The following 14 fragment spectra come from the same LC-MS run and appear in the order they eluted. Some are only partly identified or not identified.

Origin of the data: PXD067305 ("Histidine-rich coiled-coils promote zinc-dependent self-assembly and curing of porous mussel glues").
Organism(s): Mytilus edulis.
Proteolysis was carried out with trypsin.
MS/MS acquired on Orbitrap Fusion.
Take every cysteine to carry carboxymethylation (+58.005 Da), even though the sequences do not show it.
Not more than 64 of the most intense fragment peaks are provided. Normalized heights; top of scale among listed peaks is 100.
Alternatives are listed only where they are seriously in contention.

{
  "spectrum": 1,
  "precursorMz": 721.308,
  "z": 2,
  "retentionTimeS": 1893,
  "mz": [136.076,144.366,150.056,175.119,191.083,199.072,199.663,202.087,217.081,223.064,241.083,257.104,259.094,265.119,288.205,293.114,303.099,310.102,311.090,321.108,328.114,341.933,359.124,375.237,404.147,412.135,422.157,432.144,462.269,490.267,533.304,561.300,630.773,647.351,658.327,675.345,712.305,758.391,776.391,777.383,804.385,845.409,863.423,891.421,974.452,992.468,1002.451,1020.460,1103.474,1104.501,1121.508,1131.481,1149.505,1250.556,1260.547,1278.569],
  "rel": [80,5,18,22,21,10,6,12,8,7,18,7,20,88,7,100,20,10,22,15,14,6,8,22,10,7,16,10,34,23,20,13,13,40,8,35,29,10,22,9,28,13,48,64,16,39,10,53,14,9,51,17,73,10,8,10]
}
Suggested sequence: unidentified

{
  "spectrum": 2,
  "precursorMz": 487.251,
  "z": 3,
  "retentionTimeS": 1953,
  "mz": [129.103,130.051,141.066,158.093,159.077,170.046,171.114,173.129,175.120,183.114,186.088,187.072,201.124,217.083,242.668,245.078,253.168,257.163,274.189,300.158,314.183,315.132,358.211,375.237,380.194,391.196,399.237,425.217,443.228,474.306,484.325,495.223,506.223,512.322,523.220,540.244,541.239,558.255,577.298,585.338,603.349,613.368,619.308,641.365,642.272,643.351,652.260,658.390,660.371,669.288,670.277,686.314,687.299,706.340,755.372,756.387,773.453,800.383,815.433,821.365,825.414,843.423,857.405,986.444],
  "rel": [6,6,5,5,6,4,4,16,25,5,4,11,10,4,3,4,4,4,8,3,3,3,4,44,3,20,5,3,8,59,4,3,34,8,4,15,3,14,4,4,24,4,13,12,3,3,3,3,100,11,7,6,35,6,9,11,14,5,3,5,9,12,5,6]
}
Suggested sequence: KNAEN(deam)ELGEVTVR
Assignment confidence: 0.98
Chemical formula: C60H102N18O24
Protein: Paramyosin (MEDL_24660, A0A8S3RM96)
Order not fixed by the main ion series: K1-A3
Annotation: 158.093 (y1-NH3), 159.077 (int GE-CO), 171.114 (int LG), 173.129 (int VT-CO), 175.120 (y1), 183.114 (int VT-H2O), 186.088 (int NA), 187.072 (int GE), 201.124 (int VT), 217.083 (int EN(deam)-CO), 245.078 (int EN(deam)), 257.163 (y2-NH3), 274.189 (y2), 300.158 (int ELG), 314.183 (b3), 315.132 (int NAE), 358.211 (y3-NH3), 375.237 (y3), 425.217 (b4-H2O), 443.228 (b4), 474.306 (y4), 540.244 (b5-H2O), 558.255 (b5), 585.338 (y5-H2O), 603.349 (y5), 660.371 (y6), 669.288 (b6-H2O), 670.277 (b6-NH3), 687.299 (b6), 773.453 (y7), 800.383 (b7), 857.405 (b8), 986.444 (b9)

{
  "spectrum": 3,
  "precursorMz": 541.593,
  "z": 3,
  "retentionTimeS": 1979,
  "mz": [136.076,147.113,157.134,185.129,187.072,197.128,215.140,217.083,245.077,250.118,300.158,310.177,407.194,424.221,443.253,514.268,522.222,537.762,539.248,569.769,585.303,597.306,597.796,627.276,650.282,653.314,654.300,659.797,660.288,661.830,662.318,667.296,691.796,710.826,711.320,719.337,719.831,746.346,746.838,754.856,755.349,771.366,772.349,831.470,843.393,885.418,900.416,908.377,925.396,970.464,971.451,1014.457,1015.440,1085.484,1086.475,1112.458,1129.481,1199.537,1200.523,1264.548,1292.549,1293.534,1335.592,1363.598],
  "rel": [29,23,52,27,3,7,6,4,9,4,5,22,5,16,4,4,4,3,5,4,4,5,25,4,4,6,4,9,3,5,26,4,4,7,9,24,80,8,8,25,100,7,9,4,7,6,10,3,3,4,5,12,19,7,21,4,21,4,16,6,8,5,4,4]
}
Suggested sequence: LADELRQ(deam)EQDNYK
Assignment confidence: 0.65
Alternatives: LADELRQEQ(deam)DNYK, 0.30
Protein: Paramyosin (MEDL_24660, A0A8S3RM96)
Annotation (top candidate): 136.076 (imm(Y)), 147.113 (y1), 157.134 (a2), 185.129 (b2), 187.072 (int AD), 217.083 (int DE-CO), 245.077 (int DE), 300.158 (b3), 310.177 (y2), 407.194 (y3-NH3), 424.221 (y3), 514.268 (int DELR), 522.222 (y4-NH3), 539.248 (y4), 597.796 (y9++), 650.282 (y5-NH3), 653.314 (y10-H2O++), 662.318 (y10++), 667.296 (y5), 710.826 (y11-H2O++), 711.320 (y11-NH3++), 719.831 (y11++), 746.346 (y12-H2O++), 746.838 (y12-NH3++), 755.349 (y12++), 908.377 (y7-NH3), 925.396 (y7), 1199.537 (b10)

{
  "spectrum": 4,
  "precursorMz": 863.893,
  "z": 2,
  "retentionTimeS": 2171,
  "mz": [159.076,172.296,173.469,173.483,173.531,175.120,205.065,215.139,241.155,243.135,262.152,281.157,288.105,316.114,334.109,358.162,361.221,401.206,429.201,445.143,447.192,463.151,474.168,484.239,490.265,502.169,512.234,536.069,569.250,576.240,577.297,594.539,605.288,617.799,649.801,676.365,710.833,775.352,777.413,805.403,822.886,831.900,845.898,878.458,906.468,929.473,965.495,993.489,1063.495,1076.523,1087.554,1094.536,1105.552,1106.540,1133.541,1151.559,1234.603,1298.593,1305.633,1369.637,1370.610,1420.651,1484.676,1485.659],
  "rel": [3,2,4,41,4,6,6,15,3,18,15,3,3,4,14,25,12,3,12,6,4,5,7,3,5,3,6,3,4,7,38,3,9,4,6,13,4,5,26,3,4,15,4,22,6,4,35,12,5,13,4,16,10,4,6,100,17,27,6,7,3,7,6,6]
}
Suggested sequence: LEDAM(ox)GTS(fo)TTVSEVSR
Assignment confidence: 0.45
Alternatives: LEDAM(ox)GT(fo)STTVSEVSR, 0.35; LEDAM(ox)GTST(fo)TVSEVSR, 0.10
Protein: Paramyosin (MEDL_24660, A0A8S3RM96)
Annotation (top candidate): 159.076 (int GT), 175.120 (y1), 205.065 (int M(ox)G), 215.139 (a2), 243.135 (b2), 262.152 (y2), 316.114 (int EDA), 334.109 (int DAM(ox)), 358.162 (b3), 361.221 (y3), 401.206 (a4), 429.201 (b4), 463.151 (int EDAM(ox)), 490.265 (y4), 512.234 (b5-CH4SO), 576.240 (b5), 577.297 (y5), 617.799 (y12-CH4SO++), 649.801 (y12++), 676.365 (y6), 777.413 (y7), 831.900 (precursor-CH4SO++), 878.458 (y8), 993.489 (y9), 1076.523 (y10-H2O), 1094.536 (y10), 1133.541 (y11-H2O), 1151.559 (y11), 1234.603 (y12-CH4SO), 1298.593 (y12), 1305.633 (y13-CH4SO), 1369.637 (y13)

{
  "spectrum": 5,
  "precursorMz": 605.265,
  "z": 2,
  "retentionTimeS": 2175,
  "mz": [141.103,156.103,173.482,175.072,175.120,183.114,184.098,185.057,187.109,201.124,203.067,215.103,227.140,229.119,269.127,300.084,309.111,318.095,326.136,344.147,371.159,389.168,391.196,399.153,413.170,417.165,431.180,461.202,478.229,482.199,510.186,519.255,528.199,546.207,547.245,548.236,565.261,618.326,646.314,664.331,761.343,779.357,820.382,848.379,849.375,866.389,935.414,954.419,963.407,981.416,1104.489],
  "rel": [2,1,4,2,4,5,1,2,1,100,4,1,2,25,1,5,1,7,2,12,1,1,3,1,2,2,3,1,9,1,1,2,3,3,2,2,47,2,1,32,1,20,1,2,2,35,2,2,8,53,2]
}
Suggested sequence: DLDSDVSSS(fo)TR
Assignment confidence: 0.50
Alternatives: DLDSDVSSST(fo)R, 0.35
Protein: Paramyosin (MEDL_24660, A0A8S3RM96)
Annotation (top candidate): 175.072 (int SS), 175.120 (y1), 185.057 (int DS-H2O), 187.109 (int VS), 201.124 (a2), 203.067 (int DS), 215.103 (int DV), 229.119 (b2), 300.084 (int DSD-H2O), 318.095 (int DSD), 326.136 (b3-H2O), 344.147 (b3), 389.168 (int SDVS), 391.196 (y3), 413.170 (b4-H2O), 417.165 (int DSDV), 431.180 (b4), 461.202 (y4-NH3), 478.229 (y4), 528.199 (b5-H2O), 546.207 (b5), 547.245 (y5-H2O), 548.236 (y5-NH3), 565.261 (y5), 646.314 (y6-H2O), 664.331 (y6), 761.343 (y7-H2O), 779.357 (y7), 848.379 (y8-H2O), 849.375 (y8-H2O 13C), 866.389 (y8), 963.407 (y9-H2O), 981.416 (y9)

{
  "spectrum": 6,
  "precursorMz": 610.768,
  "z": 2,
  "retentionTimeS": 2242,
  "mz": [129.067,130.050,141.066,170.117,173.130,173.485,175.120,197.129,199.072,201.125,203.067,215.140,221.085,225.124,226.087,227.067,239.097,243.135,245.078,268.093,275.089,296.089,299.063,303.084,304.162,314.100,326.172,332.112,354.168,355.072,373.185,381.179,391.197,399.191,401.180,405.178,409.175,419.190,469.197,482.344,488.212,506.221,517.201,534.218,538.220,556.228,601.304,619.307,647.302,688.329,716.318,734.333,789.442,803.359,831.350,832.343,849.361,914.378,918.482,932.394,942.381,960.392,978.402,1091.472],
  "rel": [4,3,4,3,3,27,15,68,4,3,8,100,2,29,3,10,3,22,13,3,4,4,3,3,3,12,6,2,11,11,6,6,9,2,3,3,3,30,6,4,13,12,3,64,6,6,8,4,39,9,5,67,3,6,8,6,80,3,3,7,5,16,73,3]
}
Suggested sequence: ELEDSLDS(fo)ER
Assignment confidence: 0.90
Chemical formula: C48H77N13O24
Protein: Paramyosin (MEDL_24660, A0A8S3RM96)
Order not fixed by the main ion series: E1-L2
Annotation: 173.130 (int SL-CO), 175.120 (y1), 201.125 (int SL), 203.067 (int DS), 215.140 (a2), 225.124 (b2-H2O), 227.067 (int ED-H2O), 243.135 (b2), 245.078 (int ED), 304.162 (y2), 314.100 (int EDS-H2O), 332.112 (int EDS), 354.168 (b3-H2O), 401.180 (y3-H2O), 419.190 (y3), 469.197 (b4-H2O), 534.218 (y4), 556.228 (b5-H2O), 647.302 (y5), 716.318 (y6-H2O), 734.333 (y6), 831.350 (y7-H2O), 849.361 (y7), 960.392 (y8-H2O), 978.402 (y8)

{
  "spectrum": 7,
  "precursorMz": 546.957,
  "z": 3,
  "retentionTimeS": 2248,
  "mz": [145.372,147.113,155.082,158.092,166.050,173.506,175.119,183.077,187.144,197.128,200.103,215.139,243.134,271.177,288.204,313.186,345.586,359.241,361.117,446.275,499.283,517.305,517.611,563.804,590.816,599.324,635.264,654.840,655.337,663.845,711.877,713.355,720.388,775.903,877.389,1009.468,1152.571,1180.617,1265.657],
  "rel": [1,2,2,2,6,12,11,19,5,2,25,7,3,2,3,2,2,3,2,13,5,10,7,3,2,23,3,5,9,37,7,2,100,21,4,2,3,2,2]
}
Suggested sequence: AQLEAERD(-h2o)NLASALR
Assignment confidence: 0.85
Chemical formula: C68H115N23O24
Protein: Paramyosin (MEDL_24660, A0A8S3RM96)
Order not fixed by the main ion series: A1-Q2, R7-N9
Annotation: 158.092 (y1-NH3), 175.119 (y1), 183.077 (b2-NH3), 200.103 (b2), 215.139 (int LE-CO), 243.134 (int LE), 271.177 (y2-NH3), 288.204 (y2), 313.186 (b3), 359.241 (y3), 446.275 (y4), 499.283 (y9++), 517.305 (y5), 563.804 (y10++), 590.816 (y11-NH3++), 599.324 (y11++), 654.840 (y12-H2O++), 655.337 (y12-NH3++), 663.845 (y12++), 711.877 (y13-NH3++), 720.388 (y13++), 775.903 (y14-NH3++), 1009.468 (b9), 1180.617 (y11-NH3)

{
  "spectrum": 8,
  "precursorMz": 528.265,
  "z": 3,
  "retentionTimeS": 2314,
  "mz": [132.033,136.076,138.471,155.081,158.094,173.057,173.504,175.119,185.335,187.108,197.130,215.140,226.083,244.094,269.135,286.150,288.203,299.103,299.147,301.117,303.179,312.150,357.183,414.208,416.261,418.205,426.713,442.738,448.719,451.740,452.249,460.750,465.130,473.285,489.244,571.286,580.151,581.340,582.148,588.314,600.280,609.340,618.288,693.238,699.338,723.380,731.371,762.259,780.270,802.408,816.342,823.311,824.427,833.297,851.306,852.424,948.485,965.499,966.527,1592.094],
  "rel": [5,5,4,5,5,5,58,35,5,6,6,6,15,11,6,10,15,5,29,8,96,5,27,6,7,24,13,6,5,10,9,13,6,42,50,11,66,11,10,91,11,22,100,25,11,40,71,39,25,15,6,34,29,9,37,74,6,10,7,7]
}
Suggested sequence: IRD(-h2o)LENELEADQR
Assignment confidence: 0.60
Alternatives: IRDLE(-h2o)NELEADQR, 0.25
Protein: Paramyosin (MEDL_24660, A0A8S3RM96)
Annotation (top candidate): 158.094 (y1-NH3), 175.119 (y1), 226.083 (int EN-H2O), 244.094 (int EN), 286.150 (y2-NH3), 303.179 (y2), 357.183 (y6-H2O++), 418.205 (y3), 426.713 (b7++), 489.244 (y4), 581.340 (a5), 600.280 (y5-H2O), 609.340 (b5), 618.288 (y5), 723.380 (b6), 731.371 (y6), 824.427 (a7), 852.424 (b7), 948.485 (b8-NH3)

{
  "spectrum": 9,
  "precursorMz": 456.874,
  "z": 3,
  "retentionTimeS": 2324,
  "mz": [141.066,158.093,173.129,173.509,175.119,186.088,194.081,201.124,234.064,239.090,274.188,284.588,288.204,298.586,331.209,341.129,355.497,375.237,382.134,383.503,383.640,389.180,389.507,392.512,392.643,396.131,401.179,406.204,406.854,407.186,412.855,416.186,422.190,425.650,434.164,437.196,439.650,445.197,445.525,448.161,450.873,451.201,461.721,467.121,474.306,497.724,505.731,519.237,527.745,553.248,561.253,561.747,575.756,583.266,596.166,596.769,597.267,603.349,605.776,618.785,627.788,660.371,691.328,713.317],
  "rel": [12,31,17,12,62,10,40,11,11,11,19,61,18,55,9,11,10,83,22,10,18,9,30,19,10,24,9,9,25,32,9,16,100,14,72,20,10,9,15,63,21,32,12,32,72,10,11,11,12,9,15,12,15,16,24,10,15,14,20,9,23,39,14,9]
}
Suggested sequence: NAENELGEVTVR, carrying a calcium ion in place of two protons (+37.947 Da) at an undetermined site
Assignment confidence: 0.90
Protein: Paramyosin (MEDL_24660, A0A8S3RM96)
Annotation: 158.093 (a2), 175.119 (y1), 186.088 (b2), 274.188 (y2), 375.237 (y3), 450.873 (precursor-H2O+++), 451.201 (precursor-NH3+++), 467.121 (b4), 474.306 (y4), 583.266 (y10-H2O++), 596.166 (b5), 603.349 (y5), 618.785 (y11-H2O++), 627.788 (y11++), 660.371 (y6)

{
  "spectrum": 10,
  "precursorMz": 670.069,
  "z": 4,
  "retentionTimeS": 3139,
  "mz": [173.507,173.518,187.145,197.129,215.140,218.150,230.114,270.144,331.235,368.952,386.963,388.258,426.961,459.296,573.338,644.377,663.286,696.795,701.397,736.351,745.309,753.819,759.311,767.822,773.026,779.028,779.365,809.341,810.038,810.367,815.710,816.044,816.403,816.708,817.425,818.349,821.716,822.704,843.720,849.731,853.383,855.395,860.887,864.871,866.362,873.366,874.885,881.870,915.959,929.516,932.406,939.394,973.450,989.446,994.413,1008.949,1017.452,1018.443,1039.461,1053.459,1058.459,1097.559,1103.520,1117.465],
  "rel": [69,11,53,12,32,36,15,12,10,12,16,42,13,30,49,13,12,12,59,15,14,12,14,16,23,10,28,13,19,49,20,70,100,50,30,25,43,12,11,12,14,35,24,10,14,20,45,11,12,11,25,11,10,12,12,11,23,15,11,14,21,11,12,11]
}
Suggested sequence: LTQENFDLQHQVQELDGANAGLAK with a calcium ion in place of two protons (+37.947 Da); the site is not settled
Assignment confidence: 0.90
Protein: Paramyosin (MEDL_24660, A0A8S3RM96)
Annotation: 187.145 (a2), 197.129 (b2-H2O), 215.140 (b2), 218.150 (y2), 230.114 (int TQ), 331.235 (y3), 388.258 (y4), 459.296 (y5), 573.338 (y6), 644.377 (y7), 696.795 (b11++), 701.397 (y8), 779.028 (y21+++), 779.365 (y21+++ 13C), 810.367 (b13++), 821.716 (y22+++), 855.395 (y23+++), 874.885 (b14++), 929.516 (y10), 1008.949 (b17-NH3++), 1017.452 (b17++), 1103.520 (y20++)

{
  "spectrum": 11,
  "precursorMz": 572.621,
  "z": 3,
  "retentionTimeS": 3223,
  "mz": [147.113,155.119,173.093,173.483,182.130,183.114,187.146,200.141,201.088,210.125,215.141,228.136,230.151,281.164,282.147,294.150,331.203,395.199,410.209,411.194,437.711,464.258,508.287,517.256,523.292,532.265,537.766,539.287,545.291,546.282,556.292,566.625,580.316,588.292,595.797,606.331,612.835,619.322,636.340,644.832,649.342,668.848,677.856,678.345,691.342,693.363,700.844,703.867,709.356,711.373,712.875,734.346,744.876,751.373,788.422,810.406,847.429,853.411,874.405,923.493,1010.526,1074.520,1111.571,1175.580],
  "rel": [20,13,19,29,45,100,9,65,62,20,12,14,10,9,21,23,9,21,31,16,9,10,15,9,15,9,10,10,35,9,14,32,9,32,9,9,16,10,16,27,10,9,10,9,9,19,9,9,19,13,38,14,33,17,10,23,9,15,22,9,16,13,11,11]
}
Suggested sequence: QVAELTSITDQLTM(ox)K with a sodium ion in place of a proton (+21.982 Da); the site is not settled
Assignment confidence: 0.90
Protein: Paramyosin (MEDL_24660, A0A8S3RM96)
Annotation: 147.113 (y1), 173.093 (int AE-CO), 187.146 (int LT-CO), 200.141 (a2), 201.088 (int AE), 210.125 (b2-H2O), 215.141 (int LT), 228.136 (b2), 230.151 (y2-CH4SO), 281.164 (b3-H2O), 282.147 (b3-NH3), 294.150 (y2), 331.203 (y3-CH4SO), 395.199 (y3), 410.209 (b4-H2O), 411.194 (b4-NH3), 437.711 (y7++), 508.287 (y4), 523.292 (b5-H2O), 537.766 (y9++), 556.292 (y10-CH4SO++), 566.625 (precursor-H2O+++), 588.292 (y10++), 612.835 (y11-CH4SO++), 619.322 (y5-NH3), 636.340 (y5), 644.832 (y11++), 700.844 (y12-NH3++), 709.356 (y12++), 711.373 (b7-H2O), 712.875 (y13-CH4SO++), 744.876 (y13++), 810.406 (y7-CH4SO), 874.405 (y7), 923.493 (y8-CH4SO), 1010.526 (y9-CH4SO), 1074.520 (y9), 1111.571 (y10-CH4SO), 1175.580 (y10)

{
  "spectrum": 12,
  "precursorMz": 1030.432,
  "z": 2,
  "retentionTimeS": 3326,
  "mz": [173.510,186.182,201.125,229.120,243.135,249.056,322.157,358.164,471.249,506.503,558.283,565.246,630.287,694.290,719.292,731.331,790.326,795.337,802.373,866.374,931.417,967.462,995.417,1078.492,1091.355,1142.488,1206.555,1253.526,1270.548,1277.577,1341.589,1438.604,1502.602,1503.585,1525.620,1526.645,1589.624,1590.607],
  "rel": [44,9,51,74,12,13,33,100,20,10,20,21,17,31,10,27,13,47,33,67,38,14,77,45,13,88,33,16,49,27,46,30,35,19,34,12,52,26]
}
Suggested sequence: DLELSCAQFEATEQN(deam)M(ox)R
Assignment confidence: 0.80
Alternatives: DLELSCAQFEATEQ(deam)NM(ox)R, 0.15
Protein: Paramyosin (MEDL_24660, A0A8S3RM96)
Annotation (top candidate): 201.125 (a2), 229.120 (b2), 243.135 (int LE), 249.056 (int SC), 322.157 (y2), 358.164 (b3), 471.249 (b4), 558.283 (b5), 565.246 (y4), 630.287 (y5-CH4SO), 694.290 (y5), 719.292 (b6), 795.337 (y6), 802.373 (y7-CH4SO), 866.374 (y7), 931.417 (y8-CH4SO), 995.417 (y8), 1078.492 (y9-CH4SO), 1142.488 (y9), 1206.555 (y10-CH4SO), 1253.526 (y10-NH3), 1270.548 (y10), 1341.589 (y11), 1438.604 (y12-CH4SO), 1502.602 (y12), 1589.624 (y13)

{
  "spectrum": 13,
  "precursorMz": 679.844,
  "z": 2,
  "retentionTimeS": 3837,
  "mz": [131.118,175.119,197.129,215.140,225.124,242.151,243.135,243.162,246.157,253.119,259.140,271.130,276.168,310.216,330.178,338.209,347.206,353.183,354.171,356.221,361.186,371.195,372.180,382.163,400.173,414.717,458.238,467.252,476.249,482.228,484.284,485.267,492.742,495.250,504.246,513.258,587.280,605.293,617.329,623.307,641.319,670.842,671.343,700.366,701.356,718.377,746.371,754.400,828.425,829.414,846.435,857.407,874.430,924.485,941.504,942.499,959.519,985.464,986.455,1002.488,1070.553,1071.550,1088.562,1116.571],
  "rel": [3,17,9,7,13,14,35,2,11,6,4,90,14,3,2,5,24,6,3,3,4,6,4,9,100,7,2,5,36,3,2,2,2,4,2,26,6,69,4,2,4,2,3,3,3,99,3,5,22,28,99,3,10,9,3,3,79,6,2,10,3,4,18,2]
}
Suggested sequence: (fo)-ELELQLEEATR
Assignment confidence: 0.85
Chemical formula: C57H95N15O23
Protein: Paramyosin (MEDL_24660, A0A8S3RM96)
Order not fixed by the main ion series: E1-L2
Annotation: 175.119 (y1), 242.151 (int LQ), 243.135 (a2), 253.119 (b2-H2O), 259.140 (y2-NH3), 271.130 (b2), 276.168 (y2), 330.178 (y3-NH3), 338.209 (int LEL-H2O), 347.206 (y3), 353.183 (int ELQ-H2O), 356.221 (int LEL), 371.195 (int ELQ), 372.180 (a3), 382.163 (b3-H2O), 400.173 (b3), 414.717 (y7-H2O++), 458.238 (y4-H2O), 476.249 (y4), 485.267 (a4), 495.250 (b4-H2O), 513.258 (b4), 587.280 (y5-H2O), 605.293 (y5), 623.307 (b5-H2O), 641.319 (b5), 670.842 (precursor-H2O++), 671.343 (precursor-H2O++ 13C), 700.366 (y6-H2O), 701.356 (y6-NH3), 718.377 (y6), 754.400 (b6), 828.425 (y7-H2O), 829.414 (y7-NH3), 846.435 (y7), 941.504 (y8-H2O), 942.499 (y8-NH3), 959.519 (y8), 1070.553 (y9-H2O), 1071.550 (y9-H2O 13C), 1088.562 (y9)

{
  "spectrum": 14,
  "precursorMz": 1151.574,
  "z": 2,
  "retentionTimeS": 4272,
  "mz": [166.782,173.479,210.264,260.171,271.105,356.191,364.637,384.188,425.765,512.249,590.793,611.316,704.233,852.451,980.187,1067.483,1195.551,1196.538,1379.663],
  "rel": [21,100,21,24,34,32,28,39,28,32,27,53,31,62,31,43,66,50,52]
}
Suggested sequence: (fo)-QNLQVQLAAIQSDYDNLNAR
Assignment confidence: 0.40
Annotation: 271.105 (b2), 356.191 (a3), 384.188 (b3), 512.249 (b4), 611.316 (b5), 852.451 (b7), 1067.483 (y9), 1195.551 (y10), 1379.663 (y12)